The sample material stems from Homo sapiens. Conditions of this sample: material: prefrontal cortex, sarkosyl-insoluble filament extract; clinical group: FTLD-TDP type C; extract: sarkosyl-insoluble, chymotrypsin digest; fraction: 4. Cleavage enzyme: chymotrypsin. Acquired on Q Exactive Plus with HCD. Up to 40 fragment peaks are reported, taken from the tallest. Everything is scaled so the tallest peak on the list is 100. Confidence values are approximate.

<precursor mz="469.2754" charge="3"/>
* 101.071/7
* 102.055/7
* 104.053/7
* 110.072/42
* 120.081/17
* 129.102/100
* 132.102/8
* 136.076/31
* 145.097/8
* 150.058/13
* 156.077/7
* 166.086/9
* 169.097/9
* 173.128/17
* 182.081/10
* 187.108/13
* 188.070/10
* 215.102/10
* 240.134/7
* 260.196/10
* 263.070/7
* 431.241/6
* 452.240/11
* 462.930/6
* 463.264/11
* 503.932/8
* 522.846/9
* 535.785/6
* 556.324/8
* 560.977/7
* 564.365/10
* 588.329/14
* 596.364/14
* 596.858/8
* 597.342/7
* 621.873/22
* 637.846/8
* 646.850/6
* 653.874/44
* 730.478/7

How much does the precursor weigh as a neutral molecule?
With 1.00728 as the proton mass, (m/z − 1.00728) × 3 = 1404.804 Da.

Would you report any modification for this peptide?
Yes, the following: oxidation on M3.

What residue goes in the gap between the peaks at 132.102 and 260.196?
Here the gap is 128.094, a match for lysine (K) with its residue mass of 128.095.

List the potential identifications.
VDM[+15.9949]SVKTKIQKL - secure

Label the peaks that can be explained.
101.07 [imm Q], 104.05 [imm M], 132.10 [y1+], 187.11 [a2+], 215.10 [b2+], 260.20 [y2+], 463.26 [precursor-H2O+++], 522.85 [y9++], 564.37 [y10-CH4SO++], 596.36 [y10++], 621.87 [y11-CH4SO++], 653.87 [y11++], 730.48 [y6+]

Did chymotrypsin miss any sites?
Missed cleavages: none.

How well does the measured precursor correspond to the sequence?
The m/z calculates to 469.2743, so the error is +2.4 ppm.

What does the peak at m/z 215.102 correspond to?
The signal at m/z 215.102 corresponds to b2+, namely the first 2 residues (VD), charge 1+.